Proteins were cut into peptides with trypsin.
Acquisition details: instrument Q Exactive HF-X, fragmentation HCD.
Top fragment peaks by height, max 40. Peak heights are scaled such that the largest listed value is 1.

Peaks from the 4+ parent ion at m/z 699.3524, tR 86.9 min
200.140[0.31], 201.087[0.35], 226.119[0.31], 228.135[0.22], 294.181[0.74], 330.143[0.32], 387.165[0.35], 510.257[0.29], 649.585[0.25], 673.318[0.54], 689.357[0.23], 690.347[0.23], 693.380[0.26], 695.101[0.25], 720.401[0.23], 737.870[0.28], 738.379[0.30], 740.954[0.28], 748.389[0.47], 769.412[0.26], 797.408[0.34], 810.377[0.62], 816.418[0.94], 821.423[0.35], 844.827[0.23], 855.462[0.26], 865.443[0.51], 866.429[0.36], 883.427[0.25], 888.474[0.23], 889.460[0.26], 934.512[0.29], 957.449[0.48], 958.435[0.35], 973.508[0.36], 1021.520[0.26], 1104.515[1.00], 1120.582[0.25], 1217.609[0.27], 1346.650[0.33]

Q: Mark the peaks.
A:
* 201.09 = b_2
* 294.18 = y_2
* 330.14 = b_3-H2O
* 387.17 = b_4-H2O
* 510.26 = y_4
* 673.32 = y_5
* 695.10 = prec-NH3^4
* 737.87 = y_11^2
* 748.39 = y_18^3
* 797.41 = y_19^3
* 810.38 = y_6
* 816.42 = y_20^3
* 865.44 = y_21^3
* 883.43 = b_22^3
* 957.45 = y_7
* 1104.52 = y_8
* 1217.61 = y_9
* 1346.65 = y_10

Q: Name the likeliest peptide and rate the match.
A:
1. EAFGFIERGDVVKEIFFHYSEFK (secure)

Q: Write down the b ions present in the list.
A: b2 and b22.

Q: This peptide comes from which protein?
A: Cold shock domain-containing protein E1 (Csde1, Q91W50), residues 195 to 217.

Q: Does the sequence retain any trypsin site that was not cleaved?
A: 2 left uncut: after R8 and K13.

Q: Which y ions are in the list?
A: y2, y4, y5, y6, y7, y8, y9, y10, y11, y18, y19, y20 and y21.